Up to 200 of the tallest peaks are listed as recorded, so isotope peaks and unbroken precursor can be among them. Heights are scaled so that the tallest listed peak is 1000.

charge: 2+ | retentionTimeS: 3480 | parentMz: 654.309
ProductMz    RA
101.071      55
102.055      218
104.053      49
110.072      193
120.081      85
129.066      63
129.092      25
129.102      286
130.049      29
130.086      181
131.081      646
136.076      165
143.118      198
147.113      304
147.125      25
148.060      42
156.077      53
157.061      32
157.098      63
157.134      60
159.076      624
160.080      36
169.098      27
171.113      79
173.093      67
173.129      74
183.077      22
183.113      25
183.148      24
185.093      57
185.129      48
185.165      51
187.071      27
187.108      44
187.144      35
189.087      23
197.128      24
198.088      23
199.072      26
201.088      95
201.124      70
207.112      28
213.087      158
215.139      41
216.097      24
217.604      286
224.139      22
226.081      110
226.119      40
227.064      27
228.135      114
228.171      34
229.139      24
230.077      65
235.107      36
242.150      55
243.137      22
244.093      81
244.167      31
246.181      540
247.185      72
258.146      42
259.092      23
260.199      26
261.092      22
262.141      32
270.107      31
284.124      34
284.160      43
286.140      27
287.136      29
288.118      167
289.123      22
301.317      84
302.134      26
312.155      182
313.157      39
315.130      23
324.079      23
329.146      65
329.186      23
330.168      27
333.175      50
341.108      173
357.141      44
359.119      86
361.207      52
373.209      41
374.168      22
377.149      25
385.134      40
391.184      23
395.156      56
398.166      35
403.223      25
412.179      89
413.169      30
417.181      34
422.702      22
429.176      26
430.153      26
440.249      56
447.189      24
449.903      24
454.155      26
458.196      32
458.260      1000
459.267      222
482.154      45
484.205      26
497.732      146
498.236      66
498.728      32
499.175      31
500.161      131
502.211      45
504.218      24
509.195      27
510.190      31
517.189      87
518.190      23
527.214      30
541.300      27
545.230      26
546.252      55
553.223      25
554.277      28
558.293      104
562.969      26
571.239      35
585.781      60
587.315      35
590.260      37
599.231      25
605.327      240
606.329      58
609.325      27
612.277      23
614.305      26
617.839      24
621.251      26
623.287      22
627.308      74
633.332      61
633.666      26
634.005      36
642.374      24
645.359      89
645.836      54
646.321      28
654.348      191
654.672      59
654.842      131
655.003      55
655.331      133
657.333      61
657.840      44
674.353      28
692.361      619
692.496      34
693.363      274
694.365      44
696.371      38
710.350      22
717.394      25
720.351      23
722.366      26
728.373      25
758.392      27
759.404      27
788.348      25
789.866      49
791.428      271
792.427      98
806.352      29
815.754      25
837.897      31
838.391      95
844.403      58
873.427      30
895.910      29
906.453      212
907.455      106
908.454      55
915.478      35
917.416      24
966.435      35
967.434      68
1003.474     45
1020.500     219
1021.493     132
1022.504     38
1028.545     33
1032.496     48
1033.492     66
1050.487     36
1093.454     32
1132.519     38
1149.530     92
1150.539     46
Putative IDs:
1. SAENDVSFPDVK, 0.99
PTMs: none
Molecular formula: C56H86N14O22
Bond coverage: 10 of 11
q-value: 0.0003
Neutral mass: 1306.603 Da
Stretches of unproven order: S1-A2
Ions assigned:
102.055: imm E
120.081: imm F
129.102: y1-H2O
130.086: y1-NH3
131.081: a2
147.113: y1
159.076: b2
160.080: b2 13C
169.098: internal VS-H2O
173.093: internal AE-CO
183.077: internal AE-H2O
185.093: internal PD-CO
187.108: internal VS
201.088: internal AE
207.112: internal SF-CO
213.087: internal PD
216.097: internal EN-CO
226.081: internal EN-H2O
228.171: y2-H2O
230.077: internal ND
235.107: internal SF
244.093: internal EN
246.181: y2
247.185: y2 13C
270.107: b3-H2O
284.124: internal DVS-H2O
288.118: b3
289.123: b3 13C
302.134: internal DVS
312.155: internal PDV
313.157: internal PDV 13C
315.130: internal AEN
329.146: internal NDV
341.108: internal END-H2O
359.119: internal END
361.207: y3
385.134: b4-NH3
430.153: internal AEND
440.249: y4-H2O
447.189: internal SFPD
458.260: y4
459.267: y4 13C
499.175: b5-H2O
500.161: b5-NH3
517.189: b5
518.190: b5 13C
587.315: y5-H2O
599.231: b6-NH3
605.327: y5
606.329: y5 13C
674.353: y6-H2O
692.361: y6
693.363: y6 13C
694.365: y6 13C2
791.428: y7
792.427: y7 13C
906.453: y8
907.455: y8 13C
908.454: y8 13C2
1003.474: y9-NH3
1020.500: y9
1132.519: y10-NH3
1149.530: y10
1150.539: y10 13C

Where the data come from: Sample organism: Mus musculus. The sample: strain: C57BL/10J; extract: SDS lysate, MED FASP LysC and trypsin digest. Peptides were produced with trypsin as the protease. Peptides were fragmented with HCD and the spectra were recorded on Q Exactive HF.